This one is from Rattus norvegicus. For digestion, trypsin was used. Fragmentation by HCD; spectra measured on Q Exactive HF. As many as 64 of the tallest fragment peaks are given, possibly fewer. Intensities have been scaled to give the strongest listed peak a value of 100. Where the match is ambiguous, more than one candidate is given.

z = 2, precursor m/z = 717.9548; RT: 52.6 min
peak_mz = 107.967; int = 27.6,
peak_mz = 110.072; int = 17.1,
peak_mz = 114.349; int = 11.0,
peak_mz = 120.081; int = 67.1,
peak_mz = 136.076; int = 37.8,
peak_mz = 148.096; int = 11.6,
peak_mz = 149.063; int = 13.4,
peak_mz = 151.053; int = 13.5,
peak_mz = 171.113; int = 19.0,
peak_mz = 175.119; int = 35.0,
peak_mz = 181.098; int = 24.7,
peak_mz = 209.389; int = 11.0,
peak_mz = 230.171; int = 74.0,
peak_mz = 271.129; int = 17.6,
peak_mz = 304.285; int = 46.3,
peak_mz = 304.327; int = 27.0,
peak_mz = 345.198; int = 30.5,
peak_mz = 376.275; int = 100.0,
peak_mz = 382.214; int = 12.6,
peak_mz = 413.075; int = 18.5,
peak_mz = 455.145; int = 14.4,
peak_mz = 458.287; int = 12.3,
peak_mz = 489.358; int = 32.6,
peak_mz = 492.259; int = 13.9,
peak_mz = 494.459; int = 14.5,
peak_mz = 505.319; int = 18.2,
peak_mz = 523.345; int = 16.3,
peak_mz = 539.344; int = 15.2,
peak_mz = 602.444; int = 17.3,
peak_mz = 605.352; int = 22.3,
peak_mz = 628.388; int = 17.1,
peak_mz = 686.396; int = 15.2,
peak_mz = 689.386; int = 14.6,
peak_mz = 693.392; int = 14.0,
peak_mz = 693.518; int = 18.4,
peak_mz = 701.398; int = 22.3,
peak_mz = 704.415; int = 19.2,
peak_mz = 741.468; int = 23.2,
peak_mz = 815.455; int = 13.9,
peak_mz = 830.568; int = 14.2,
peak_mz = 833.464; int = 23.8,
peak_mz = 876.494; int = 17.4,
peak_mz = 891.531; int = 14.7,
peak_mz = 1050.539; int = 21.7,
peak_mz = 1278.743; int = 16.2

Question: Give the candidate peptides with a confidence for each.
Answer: [TMT6plex]-DFLVEILK[TMT6plex] (prob. 99%)

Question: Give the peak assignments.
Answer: 376.275 is y1 | 489.358 is y2 | 602.444 is y3 | 830.568 is y5 | 345.198 is b1 | 492.259 is b2 | 605.352 is b3 | 704.415 is b4 | 833.464 is b5 | 686.396 is b4-H2O | 815.455 is b5-H2O | 120.081 is imm(F) | 230.171 is cleaved tag

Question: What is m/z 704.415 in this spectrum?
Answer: m/z: 704.415 | Ion: b4 | Description: the first 4 residues (DFLV), charge 1+

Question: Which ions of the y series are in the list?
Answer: y1, y2, y3 and y5.